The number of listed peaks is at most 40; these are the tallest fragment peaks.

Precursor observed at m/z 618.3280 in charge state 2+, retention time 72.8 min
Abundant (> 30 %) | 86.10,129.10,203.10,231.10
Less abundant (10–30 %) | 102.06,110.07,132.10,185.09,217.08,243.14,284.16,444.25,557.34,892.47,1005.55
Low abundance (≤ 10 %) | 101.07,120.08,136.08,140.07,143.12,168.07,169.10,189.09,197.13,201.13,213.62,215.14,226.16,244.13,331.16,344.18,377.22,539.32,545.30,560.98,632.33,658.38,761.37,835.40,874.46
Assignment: TEISDKITSEL (high, 90%)
Formula: C52H90N12O22; Matched intensity: 64%; Cleavages seen: 3 of 10; Taxon: Homo sapiens; Measured neutral mass: 1234.641 Da; Residues the ladder does not order: T1-E2, S4-E10
Marked peaks:
ion	m/z
b_2	231.10
a_2	203.10
immonium L/I	86.10
y_1	132.10
y_2-H2O	243.14
internal-ISDK	444.25
y_8	892.47
y_9	1005.55
internal-SE	217.08
immonium E	102.06
y_8-H2O	874.46
internal-TS	189.09
internal-SDK	331.16
internal-IT-H2O	197.13
internal-IT	215.14
b_3	344.18
internal-IS	201.13
internal-DK	244.13

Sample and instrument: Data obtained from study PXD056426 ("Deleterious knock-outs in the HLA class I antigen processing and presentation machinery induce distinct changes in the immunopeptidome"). The sample derives from Homo sapiens. Recorded for this sample: strain: HAP1; material: cultured cells; extract: HLA class I immunopeptides (W6/32 immunoprecipitation). No protease was added before measurement. Instrument: Q Exactive HF, HCD.